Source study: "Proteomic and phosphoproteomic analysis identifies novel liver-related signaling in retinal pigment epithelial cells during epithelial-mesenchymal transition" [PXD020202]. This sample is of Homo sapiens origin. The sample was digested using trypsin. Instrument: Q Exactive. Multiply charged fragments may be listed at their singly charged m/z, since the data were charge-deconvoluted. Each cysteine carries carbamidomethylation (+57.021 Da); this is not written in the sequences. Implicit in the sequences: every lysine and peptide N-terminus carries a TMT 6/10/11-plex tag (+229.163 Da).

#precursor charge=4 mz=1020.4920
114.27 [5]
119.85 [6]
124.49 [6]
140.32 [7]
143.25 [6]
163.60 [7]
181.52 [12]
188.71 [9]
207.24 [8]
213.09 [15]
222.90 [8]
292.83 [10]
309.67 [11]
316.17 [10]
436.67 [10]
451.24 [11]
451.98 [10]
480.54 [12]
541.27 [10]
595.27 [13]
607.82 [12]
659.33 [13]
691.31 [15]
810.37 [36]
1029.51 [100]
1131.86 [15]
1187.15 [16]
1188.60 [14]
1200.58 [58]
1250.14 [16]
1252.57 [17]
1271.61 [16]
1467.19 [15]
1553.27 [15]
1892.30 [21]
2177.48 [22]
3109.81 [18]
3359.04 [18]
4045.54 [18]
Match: SMM[+15.9949]QSLSQNPDLAAQMMLNNPLFAGNPQLQEQMR (confidence 35%); alternatively SM[+15.9949]MQSLSQNPDLAAQMMLNNPLFAGNPQLQEQMR (confidence 25%); alternatively anything else (confidence 40%)
Peak annotations, taking the likeliest candidate: y5 = 691.31 | y8 = 1029.51 | y10 = 1200.58 | y11 = 1271.61 | b3 = 595.27 | b5 = 810.37 | b9 = 1252.57 | b4-CH4SO = 659.33